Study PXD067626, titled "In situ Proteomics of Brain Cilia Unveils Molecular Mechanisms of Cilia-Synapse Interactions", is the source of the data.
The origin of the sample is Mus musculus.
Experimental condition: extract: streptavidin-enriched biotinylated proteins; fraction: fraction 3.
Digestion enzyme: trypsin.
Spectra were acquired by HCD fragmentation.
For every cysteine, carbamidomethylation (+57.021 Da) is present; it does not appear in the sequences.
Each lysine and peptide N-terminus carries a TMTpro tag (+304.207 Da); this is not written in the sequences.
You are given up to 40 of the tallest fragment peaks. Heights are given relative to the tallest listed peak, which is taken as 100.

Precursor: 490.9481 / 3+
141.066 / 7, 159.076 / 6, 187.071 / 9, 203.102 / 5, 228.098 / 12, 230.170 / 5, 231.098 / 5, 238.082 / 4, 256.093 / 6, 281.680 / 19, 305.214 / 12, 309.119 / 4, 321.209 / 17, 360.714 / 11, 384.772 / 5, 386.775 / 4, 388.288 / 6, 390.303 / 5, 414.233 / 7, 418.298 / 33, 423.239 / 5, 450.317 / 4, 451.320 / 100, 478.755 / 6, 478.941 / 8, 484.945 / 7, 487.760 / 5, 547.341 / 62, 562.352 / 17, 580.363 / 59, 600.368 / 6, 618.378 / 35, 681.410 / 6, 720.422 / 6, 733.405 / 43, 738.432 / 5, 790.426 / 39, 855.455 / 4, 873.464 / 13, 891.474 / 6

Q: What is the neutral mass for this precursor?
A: 1469.822 Da. Working: subtract the proton mass 1.00728 from the m/z, then multiply by 3.

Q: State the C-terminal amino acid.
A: Lysine, written K.

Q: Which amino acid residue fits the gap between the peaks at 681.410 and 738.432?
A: The observed gap, 57.022, agrees with the residue mass of glycine (G), 57.021.

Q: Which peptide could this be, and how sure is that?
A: {"LEADGTEK": "99%"}

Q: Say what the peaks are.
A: y1 = 451.32, b2 = 547.34, y2 = 580.36, b4 = 733.41, b5 = 790.43, b3 = 618.38, b1 = 418.30, y2-H2O^2+ = 281.68, y2-H2O = 562.35, b6-H2O = 873.46, whole tag = 305.21, y4-H2O^2+ = 360.71, int AD = 187.07, prec-H2O^3+ = 484.95, int GT-H2O = 141.07, b6 = 891.47, y4-H2O = 720.42, y3 = 681.41, b3-H2O = 600.37, int GT = 159.08, int TE-CO = 203.10, int TE = 231.10, a1 = 390.30, y4 = 738.43